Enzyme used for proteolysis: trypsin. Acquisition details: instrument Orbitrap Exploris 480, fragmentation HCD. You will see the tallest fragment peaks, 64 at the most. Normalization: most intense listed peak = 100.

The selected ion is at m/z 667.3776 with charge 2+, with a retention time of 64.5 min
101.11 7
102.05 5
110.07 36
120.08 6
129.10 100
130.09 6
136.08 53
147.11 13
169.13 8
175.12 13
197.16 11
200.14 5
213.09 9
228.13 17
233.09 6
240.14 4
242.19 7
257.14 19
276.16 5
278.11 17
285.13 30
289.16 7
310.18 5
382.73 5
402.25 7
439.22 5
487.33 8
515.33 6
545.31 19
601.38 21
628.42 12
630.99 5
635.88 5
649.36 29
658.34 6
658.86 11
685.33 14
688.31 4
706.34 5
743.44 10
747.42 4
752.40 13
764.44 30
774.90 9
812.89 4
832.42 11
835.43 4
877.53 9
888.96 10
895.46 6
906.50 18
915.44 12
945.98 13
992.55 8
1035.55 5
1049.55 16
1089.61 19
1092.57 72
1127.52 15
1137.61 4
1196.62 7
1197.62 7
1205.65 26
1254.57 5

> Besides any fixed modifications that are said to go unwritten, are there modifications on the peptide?
No.

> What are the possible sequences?
KIGEYDIIIGGR
Estimated probability: 99%

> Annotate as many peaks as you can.
a1 at 101.11, Imm-E at 102.05, Imm-Y at 136.08, y1 at 175.12, internal IGG at 228.13, b2 at 242.19, y3 at 289.16, y4 at 402.25, y5 at 515.33, y6 at 628.42, precursor-NH3++ at 658.86, b6 at 706.34, y7 at 743.44, y8 at 906.50, y9 at 1035.55, y10 at 1092.57, y11 at 1205.65
Likely interfering peptide: HFTIADPLYEK [z=2] - y1 at 147.11, y2 at 276.16, b2 at 285.13, y3 at 439.22, y5 at 649.36, b6 at 685.33, y7 at 835.43, b8 at 895.46, y9 at 1049.55, y10 at 1196.62